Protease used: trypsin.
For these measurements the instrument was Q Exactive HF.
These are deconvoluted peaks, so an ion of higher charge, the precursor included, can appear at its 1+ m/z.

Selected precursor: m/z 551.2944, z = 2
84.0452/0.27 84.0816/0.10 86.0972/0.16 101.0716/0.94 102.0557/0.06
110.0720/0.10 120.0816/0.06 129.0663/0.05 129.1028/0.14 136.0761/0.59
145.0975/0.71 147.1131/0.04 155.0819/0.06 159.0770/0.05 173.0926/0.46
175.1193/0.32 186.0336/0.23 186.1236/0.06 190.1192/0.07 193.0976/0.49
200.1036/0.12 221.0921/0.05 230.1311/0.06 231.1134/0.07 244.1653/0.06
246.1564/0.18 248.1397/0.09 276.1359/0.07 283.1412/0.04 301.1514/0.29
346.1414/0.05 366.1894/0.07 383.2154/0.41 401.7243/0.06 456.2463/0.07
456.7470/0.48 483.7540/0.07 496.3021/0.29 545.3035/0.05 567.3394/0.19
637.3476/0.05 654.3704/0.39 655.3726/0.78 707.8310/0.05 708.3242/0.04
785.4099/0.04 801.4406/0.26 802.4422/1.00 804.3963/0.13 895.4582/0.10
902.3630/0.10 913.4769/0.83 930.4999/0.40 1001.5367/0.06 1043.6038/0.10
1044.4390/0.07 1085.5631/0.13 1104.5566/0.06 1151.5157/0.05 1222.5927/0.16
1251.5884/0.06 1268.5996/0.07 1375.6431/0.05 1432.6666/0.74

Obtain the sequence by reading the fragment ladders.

Taking the precursor at m/z 551.2944 with its charge of 2+, we get a neutral mass of 1100.574 Da.

y ions, from the C-terminus, starting at water plus a proton (19.018):
y1 175.1193: +156.1015 = R
y2 246.1564: +71.0371 = A
y3 383.2154: +137.0590 = H
y4 496.3021: +113.0867 = L/I
y5 567.3394: +71.0373 = A
y6 654.3704: +87.0310 = S
y7 801.4406: +147.0702 = F
Beyond the last y ion, up to the whole peptide (MH+): 300.14 = a gap that could be H + Y, or N + W

Reading from the N-terminal end, the b series starts at a proton (1.007):
b2 173.0926: +172.0853 = a gap that could be A + T
b3 301.1514: +128.0588 = Q

Combined: (172.0853 Da)QFSALHAR. These steps give only the mass of each gap. Leu and Ile weigh the same, so both are written L.

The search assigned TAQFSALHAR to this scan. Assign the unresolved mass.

172.0853 Da is TA, whose residues add up to 172.085.
Its calculated mass is 1100.573 Da, and the precursor gives 1100.574.

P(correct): 99%
Identified fragments:
84.0452: Q-NH3 immonium
86.0972: L/I immonium
101.0716: Q immonium
110.0720: H immonium
120.0816: F immonium
145.0975: a2
155.0819: b2-H2O
173.0926: b2
175.1193: y1
246.1564: y2
283.1412: b3-H2O
301.1514: b3
366.1894: y3-NH3
383.2154: y3
456.2463: y8-H2O²⁺
496.3021: y4
567.3394: y5
637.3476: y6-NH3
654.3704: y6
801.4406: y7